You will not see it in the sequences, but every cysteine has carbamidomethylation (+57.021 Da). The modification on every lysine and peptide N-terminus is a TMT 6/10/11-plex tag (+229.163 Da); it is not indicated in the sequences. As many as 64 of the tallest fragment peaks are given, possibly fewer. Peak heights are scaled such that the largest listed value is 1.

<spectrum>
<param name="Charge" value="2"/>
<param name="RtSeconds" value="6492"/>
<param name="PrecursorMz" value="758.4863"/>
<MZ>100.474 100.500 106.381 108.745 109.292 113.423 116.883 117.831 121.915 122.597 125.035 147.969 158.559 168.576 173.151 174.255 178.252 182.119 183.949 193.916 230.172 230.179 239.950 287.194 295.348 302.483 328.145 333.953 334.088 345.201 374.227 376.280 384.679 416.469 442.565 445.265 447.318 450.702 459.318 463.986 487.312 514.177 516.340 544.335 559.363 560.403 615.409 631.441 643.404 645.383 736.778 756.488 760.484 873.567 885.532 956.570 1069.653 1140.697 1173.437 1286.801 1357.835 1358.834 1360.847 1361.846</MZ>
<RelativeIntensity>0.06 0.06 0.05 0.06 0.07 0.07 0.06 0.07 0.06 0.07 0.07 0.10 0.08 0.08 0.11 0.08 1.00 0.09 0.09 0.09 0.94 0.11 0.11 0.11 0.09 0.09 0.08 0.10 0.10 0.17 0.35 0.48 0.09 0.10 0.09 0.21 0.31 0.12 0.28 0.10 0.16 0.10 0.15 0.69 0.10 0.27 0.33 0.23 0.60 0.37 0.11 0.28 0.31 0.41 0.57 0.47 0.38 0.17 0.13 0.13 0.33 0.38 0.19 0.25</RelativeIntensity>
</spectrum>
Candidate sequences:
1. VTVNIEALAK, 0.40
2. VTVINEALAK, 0.35
These differ by one swap of neighbours.
Fragment assignments for the first candidate:
* 230.172 = intact tag
* 376.280 = y(1)
* 447.318 = y(2)
* 560.403 = y(3)
* 615.409 = a(4)
* 631.441 = y(4)
* 643.404 = b(4)
* 756.488 = b(5)
* 760.484 = y(5)
* 873.567 = y(6)
* 885.532 = b(6)
* 956.570 = b(7)
* 1069.653 = b(8)
* 1140.697 = b(9)

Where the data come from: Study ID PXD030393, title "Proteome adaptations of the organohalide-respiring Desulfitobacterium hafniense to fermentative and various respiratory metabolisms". The origin of the sample is Desulfitobacterium hafniense DCB-2. Conditions of this sample: strain: DCB-2; material: cells; extract: OFF-Gel peptide fraction; fraction: 06. Digest: trypsin. Data were collected with HCD fragmentation on Orbitrap Fusion Lumos.